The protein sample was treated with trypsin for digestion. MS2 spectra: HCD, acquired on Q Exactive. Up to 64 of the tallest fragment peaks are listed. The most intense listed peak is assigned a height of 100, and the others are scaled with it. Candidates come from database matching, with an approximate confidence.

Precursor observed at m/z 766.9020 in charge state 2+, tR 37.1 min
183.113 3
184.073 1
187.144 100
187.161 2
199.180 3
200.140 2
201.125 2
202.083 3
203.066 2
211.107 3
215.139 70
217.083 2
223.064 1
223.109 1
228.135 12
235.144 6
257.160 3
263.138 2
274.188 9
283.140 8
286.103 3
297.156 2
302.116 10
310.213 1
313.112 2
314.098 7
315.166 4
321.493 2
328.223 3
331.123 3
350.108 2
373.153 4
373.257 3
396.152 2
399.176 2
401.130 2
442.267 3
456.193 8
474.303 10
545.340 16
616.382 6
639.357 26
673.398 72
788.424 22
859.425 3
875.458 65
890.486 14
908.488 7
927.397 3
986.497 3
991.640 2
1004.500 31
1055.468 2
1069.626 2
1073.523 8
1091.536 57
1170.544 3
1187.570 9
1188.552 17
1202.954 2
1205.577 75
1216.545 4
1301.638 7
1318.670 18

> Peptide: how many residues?
Number of residues: 15.

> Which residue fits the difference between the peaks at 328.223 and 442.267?
The residue mass of asparagine (N) is 114.043, which matches the gap of 114.044.

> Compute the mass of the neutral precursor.
Take the m/z, subtract 1.00728, multiply what remains by 2, and you get 1531.789 Da.

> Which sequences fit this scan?
TLINSESDGAATVVR 99%

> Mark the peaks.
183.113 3 internal TV-H2O
184.073 1 internal NS-H2O
187.144 100 a2
187.161 2 n/a
199.180 3 n/a
200.140 2 internal IN-CO
201.125 2 internal TV
202.083 3 internal NS
203.066 2 internal SD
211.107 3 n/a
215.139 70 b2
217.083 2 internal SE
223.064 1 n/a
223.109 1 n/a
228.135 12 internal IN
235.144 6 n/a
257.160 3 y2-NH3
263.138 2 n/a
274.188 9 y2
283.140 8 n/a
286.103 3 n/a
297.156 2 internal INS-H2O
302.116 10 n/a
310.213 1 b3-H2O
313.112 2 internal NSE-H2O
314.098 7 n/a
315.166 4 internal INS
321.493 2 n/a
328.223 3 b3
331.123 3 internal NSE
350.108 2 n/a
373.153 4 n/a
373.257 3 y3
396.152 2 n/a
399.176 2 n/a
401.130 2 n/a
442.267 3 b4
456.193 8 n/a
474.303 10 y4
545.340 16 y5
616.382 6 y6
639.357 26 n/a
673.398 72 y7
788.424 22 y8
859.425 3 n/a
875.458 65 y9
890.486 14 n/a
908.488 7 n/a
927.397 3 n/a
986.497 3 y10-H2O
991.640 2 n/a
1004.500 31 y10
1055.468 2 n/a
1069.626 2 n/a
1073.523 8 y11-H2O
1091.536 57 y11
1170.544 3 n/a
1187.570 9 y12-H2O
1188.552 17 y12-NH3
1202.954 2 n/a
1205.577 75 y12
1216.545 4 n/a
1301.638 7 y13-NH3
1318.670 18 y13

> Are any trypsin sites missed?
Count: 0.

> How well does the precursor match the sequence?
A theoretical m/z of 766.8994 puts the error at +3.4 ppm.

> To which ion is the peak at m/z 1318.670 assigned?
At m/z 1318.670 the ion is y13, which denotes the last 13 residues (INSESDGAATVVR), charge 1+.

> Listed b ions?
b2, b3 and b4.